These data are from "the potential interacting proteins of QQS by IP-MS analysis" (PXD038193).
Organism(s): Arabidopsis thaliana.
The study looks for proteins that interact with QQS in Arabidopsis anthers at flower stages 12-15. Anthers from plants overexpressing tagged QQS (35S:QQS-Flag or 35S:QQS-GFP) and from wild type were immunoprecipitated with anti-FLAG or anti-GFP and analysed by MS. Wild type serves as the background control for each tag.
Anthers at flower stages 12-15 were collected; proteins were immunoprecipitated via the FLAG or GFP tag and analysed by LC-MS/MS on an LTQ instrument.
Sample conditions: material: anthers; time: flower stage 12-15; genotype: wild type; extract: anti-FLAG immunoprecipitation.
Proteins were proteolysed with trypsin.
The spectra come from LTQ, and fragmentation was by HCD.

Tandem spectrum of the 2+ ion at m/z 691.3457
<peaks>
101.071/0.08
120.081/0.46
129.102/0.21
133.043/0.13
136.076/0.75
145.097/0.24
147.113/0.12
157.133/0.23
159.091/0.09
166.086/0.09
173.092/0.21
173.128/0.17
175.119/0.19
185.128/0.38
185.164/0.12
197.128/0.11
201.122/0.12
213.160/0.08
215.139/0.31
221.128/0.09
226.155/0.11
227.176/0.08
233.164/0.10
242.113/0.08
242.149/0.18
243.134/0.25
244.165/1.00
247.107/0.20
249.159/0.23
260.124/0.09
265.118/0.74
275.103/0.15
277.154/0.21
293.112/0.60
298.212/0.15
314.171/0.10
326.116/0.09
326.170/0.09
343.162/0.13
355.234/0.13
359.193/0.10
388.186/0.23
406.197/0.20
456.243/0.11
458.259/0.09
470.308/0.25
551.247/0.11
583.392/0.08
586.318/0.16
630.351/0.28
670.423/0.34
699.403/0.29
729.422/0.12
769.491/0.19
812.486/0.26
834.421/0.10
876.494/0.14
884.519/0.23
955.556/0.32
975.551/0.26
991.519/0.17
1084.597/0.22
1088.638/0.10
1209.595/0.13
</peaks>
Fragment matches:
| m/z | ion |
|---|---|
| 120.081 | imm F |
| 145.097 | a2 |
| 173.092 | b2 |
| 175.119 | y1 |
| 242.113 | b3-H2O |
| 260.124 | b3 |
| 630.351 | y5 |
| 729.422 | y6 |
| 876.494 | y7 |
| 991.519 | y8 |
| 1209.595 | y10 |
Sequence: TASMDFVNELVR
Posterior probability: 99%
Next best: n/a
Elemental formula: C59H96N16O20S
Monoisotopic mass: 1380.6708 Da
Error: +4.4 ppm
Bond coverage: 7 of 11
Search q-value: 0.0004
Order taken from the database: T1-A2, N8-V11
Probably co-isolated: EYLYLLQVDPK, charge 2, m/z 690.87; its peaks: y1 147.113, y2 244.165, b2 293.112, y3 359.193, b3 406.197, y4 458.259, y5 586.318, y6 699.403, y7 812.486, y8 975.551, y9 1088.638